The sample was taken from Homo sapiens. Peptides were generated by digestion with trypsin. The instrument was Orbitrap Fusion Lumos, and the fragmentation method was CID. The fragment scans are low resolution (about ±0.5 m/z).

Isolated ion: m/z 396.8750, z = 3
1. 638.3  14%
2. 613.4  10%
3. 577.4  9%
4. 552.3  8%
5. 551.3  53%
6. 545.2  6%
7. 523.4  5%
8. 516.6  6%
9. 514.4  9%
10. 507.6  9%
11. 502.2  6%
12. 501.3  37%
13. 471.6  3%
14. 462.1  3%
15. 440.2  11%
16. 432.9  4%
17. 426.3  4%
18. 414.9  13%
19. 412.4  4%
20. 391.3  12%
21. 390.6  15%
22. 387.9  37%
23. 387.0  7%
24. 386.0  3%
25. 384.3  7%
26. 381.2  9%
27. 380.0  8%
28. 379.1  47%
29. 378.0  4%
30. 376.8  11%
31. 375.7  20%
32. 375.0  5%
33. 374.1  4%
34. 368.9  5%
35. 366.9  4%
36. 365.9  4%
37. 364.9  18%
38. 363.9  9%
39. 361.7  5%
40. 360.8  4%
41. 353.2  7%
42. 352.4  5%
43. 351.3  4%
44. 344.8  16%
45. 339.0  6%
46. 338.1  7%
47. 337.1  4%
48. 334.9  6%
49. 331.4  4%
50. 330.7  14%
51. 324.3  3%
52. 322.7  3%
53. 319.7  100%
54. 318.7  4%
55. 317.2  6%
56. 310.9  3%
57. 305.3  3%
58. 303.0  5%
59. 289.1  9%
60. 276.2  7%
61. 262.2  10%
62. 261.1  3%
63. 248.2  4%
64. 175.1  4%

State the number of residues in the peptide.
Length: 7 residues.

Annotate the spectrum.
y4 2+ 319.7
b3 551.3
y5 2+ 387.9
y3 501.3
b4 2+ 344.8
y4 638.3
a1 289.1
b6 2+ 507.6
b3 13C 552.3
y2 338.1
b1 317.2
y3 13C 502.2
a3 523.4
y1 175.1

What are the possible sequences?
  [TMT6plex]-SPHHYYR (confidence 0.99)

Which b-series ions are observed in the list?
b1, b3, b4 and b6.

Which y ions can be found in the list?
y1, y2, y3, y4 and y5.